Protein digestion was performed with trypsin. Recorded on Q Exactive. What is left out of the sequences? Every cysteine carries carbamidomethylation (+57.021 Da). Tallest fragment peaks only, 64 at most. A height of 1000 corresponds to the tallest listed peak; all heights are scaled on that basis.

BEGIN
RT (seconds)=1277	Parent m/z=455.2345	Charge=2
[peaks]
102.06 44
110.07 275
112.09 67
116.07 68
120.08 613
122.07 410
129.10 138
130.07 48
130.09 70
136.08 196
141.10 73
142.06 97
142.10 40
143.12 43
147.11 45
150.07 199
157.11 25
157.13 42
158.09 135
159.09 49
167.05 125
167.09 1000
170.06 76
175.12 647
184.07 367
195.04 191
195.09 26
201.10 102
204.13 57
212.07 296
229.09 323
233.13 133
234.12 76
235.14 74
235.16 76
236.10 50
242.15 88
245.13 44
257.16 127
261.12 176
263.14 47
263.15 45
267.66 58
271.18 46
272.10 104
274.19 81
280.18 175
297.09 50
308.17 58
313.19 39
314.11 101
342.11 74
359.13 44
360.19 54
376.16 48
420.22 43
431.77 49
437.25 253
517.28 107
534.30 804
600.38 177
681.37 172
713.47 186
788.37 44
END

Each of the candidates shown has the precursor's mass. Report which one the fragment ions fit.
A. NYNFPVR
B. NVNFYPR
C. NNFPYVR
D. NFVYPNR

Option C. The counts of b and y ions that match are 2 for A, 1 for B, 8 for C and 1 for D.

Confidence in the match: 99%
Identified fragments:
112.09 → imm R-NH3
120.08 → imm F
136.08 → imm Y
157.11 → y1-H2O
158.09 → y1-NH3
175.12 → y1
201.10 → a2
212.07 → b2-NH3
229.09 → b2
233.13 → int. PY-CO
235.14 → int. YV-CO
245.13 → int. FP
257.16 → y2-NH3
261.12 → int. PY
263.14 → int. YV
267.66 → y4^2
274.19 → y2
359.13 → b3-NH3
360.19 → int. PYV
376.16 → b3
420.22 → y3-NH3
437.25 → y3
517.28 → y4-NH3
534.30 → y4
681.37 → y5